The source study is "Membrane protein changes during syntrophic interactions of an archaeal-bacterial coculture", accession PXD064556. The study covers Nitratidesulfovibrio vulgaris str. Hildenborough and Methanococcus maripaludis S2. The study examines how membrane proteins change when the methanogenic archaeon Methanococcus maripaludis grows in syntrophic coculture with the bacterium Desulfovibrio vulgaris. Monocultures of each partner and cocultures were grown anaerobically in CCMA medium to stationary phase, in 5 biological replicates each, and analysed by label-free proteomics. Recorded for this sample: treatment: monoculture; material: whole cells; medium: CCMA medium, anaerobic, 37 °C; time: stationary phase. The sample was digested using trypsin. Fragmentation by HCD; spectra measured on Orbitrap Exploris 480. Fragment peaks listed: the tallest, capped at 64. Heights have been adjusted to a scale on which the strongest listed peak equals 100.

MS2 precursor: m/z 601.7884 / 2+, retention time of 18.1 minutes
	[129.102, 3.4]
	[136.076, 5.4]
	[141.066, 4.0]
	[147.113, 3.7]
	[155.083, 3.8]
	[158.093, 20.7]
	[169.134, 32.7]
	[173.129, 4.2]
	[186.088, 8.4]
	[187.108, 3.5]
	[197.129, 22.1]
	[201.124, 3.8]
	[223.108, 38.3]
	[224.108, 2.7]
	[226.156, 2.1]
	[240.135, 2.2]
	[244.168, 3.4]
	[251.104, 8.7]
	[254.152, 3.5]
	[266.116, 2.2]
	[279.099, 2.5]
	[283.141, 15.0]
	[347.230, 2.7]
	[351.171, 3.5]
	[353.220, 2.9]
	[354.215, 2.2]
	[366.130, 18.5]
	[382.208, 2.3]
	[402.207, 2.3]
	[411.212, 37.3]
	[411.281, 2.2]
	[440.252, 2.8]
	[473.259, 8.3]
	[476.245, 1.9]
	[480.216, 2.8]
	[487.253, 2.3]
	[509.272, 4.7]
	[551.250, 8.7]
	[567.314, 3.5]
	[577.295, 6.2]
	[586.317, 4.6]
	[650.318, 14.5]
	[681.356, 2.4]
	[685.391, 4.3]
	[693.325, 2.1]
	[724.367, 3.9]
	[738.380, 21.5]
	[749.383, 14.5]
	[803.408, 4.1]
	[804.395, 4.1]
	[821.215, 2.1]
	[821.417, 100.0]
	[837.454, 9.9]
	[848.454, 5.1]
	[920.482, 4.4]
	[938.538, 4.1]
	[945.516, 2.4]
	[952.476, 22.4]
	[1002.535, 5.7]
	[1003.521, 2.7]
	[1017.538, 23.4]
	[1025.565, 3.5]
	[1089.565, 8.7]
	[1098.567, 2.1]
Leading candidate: SYDVGNGYTVK
Posterior probability: 99%
Chemical formula: C53H79N13O19
Cleavages seen: 7 of 10
Protein: S-layer protein (slp, Q6M088)
Residues: 286-296
Termini: one end was not made by the enzyme
Peak identities:
y1+	147.113
y3+	347.230
y5+	567.314
y6+	681.356
y7+	738.380
y8+	837.454
y9+	952.476
b2+	251.104
b3+	366.130
y1-H2O+	129.102
a2+	223.108
Imm-Y	136.076